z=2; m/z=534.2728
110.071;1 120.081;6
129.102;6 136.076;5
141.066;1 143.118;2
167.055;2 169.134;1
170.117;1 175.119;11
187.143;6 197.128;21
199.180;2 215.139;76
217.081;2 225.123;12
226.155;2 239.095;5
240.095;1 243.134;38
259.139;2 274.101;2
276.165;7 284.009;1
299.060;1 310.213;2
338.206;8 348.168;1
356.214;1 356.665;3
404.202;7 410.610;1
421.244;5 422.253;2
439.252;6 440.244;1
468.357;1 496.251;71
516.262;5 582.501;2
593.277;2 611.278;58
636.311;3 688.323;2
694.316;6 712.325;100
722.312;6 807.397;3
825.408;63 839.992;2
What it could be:
1) ELLTDGYTR	99%
Molecular formula: C46H74N12O17
Monoisotopic mass: 1066.5295 Da
Precursor error: +1.5 ppm
Cleavages seen: 6 of 8
Protein's organism: Homo sapiens
Observed mass: 1066.531 Da
Peak annotations:
175.119	y1
276.165	y2
496.251	y4
611.278	y5
712.325	y6
356.665	y6++
825.408	y7
243.134	b2
356.214	b3
259.139	y2-NH3
694.316	y6-H2O
807.397	y7-H2O
404.202	y7-H2O++
225.123	b2-H2O
338.206	b3-H2O
439.252	b4-H2O
215.139	a2
217.081	int TD
274.101	int TDG
136.076	Imm-Y

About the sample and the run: Sample from Homo sapiens. Peptides were fragmented with HCD.